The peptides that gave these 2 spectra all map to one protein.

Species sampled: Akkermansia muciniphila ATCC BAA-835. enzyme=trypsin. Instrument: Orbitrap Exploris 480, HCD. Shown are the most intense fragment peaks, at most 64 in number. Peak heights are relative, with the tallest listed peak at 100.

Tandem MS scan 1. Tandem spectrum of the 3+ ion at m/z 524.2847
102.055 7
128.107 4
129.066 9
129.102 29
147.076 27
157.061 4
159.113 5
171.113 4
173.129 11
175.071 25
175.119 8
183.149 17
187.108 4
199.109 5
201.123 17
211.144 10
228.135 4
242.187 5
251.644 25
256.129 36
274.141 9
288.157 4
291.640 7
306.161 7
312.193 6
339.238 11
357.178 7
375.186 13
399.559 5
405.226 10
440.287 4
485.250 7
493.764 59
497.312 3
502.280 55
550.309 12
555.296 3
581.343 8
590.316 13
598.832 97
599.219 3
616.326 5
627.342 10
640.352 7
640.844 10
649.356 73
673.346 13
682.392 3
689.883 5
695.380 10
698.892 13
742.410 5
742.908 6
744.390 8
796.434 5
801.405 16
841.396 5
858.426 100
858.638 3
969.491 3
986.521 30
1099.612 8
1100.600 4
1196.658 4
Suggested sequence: SSVTPLKGGAGNPVMR
Probability correct: 0.99
Other candidates: none in contention
Explained peaks: {"y9": 858.426, "y12++": 598.832, "y13++": 649.356, "y10++": 493.764, "y4": 502.280, "b3-H2O": 256.129, "y10": 986.521, "a2": 147.076, "y4++": 251.644, "b2": 175.071, "internal VT": 201.123, "internal PL-CO": 183.149, "y8": 801.405, "b4": 375.186, "y12-NH3++": 590.316, "y14++": 698.892, "y6": 673.346, "y11++": 550.309, "internal PLK": 339.238, "internal VT-CO": 173.129, "internal PL": 211.144, "y3": 405.226, "y13-NH3++": 640.844, "internal GA": 129.066, "b3": 274.141, "y11": 1099.612, "y7": 744.390, "y1": 175.119, "b4-H2O": 357.178, "y13-H2O++": 640.352, "y2": 306.161, "y4-NH3": 485.250, "y15++ M+1": 742.908, "internal TPL": 312.193, "y9-NH3": 841.396, "internal LK": 242.187, "y15++": 742.410, "internal SV-CO": 159.113, "internal TP": 199.109, "y5": 616.326, "y14-H2O++": 689.883, "internal TP-CO": 171.113, "internal SVT": 288.157, "internal SV": 187.108, "internal TPLK": 440.287, "y12": 1196.658, "b2-H2O": 157.061, "y10-NH3": 969.491}

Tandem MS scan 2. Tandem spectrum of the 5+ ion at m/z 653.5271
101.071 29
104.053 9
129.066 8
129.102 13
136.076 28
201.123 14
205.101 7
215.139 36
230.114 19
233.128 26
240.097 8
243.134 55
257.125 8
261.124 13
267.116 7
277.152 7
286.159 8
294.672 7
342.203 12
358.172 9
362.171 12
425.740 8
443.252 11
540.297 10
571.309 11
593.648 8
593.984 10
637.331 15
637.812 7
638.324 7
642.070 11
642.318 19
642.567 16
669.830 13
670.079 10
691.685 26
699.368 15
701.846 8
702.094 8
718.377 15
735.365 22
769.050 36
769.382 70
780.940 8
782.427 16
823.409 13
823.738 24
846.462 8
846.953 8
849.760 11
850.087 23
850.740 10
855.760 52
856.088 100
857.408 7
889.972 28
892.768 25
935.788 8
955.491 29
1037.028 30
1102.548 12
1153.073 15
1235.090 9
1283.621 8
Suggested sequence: IEVTQQPYTMYMSQKEAAKADRFIQMR
Probability correct: 0.99
Other candidates: none in contention
Explained peaks: {"y21+++ M+1": 856.088, "y19+++ M+1": 769.382, "b2": 243.134, "y21+++": 855.760, "a2": 215.139, "y19+++": 769.050, "y17++": 1037.028, "y16++": 955.491, "imm. Q": 101.071, "y15++": 889.972, "imm. Y": 136.076, "internal PY-CO": 233.128, "y17+++": 691.685, "y20+++ M+1": 823.738, "y18+++": 735.365, "internal TQ": 230.114, "y13++": 782.427, "y16+++": 637.331, "b6": 699.368, "y19++": 1153.073, "y12++": 718.377, "internal VT": 201.123, "y20+++": 823.409, "internal PY": 261.124, "b3": 342.203, "y18++": 1102.548, "internal PYT": 362.171, "b5": 571.309, "b4": 443.252, "y15+++ M+1": 593.984, "imm. M": 104.053, "internal TQQ": 358.172, "y15+++": 593.648, "internal QQ": 257.125, "y6++": 425.740, "y14++": 846.462}

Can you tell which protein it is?
Trypsin-like protein serine protease typically periplasmic contain C-terminal PDZ domain-like protein (Amuc_0670, B2UPX2).

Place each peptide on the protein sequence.
SSVTPLKGGAGNPVMR (204-219), IEVTQQPYTMYMSQKEAAKADRFIQMR (492-518).

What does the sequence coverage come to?
Together they cover 43 out of 526 residues (8%).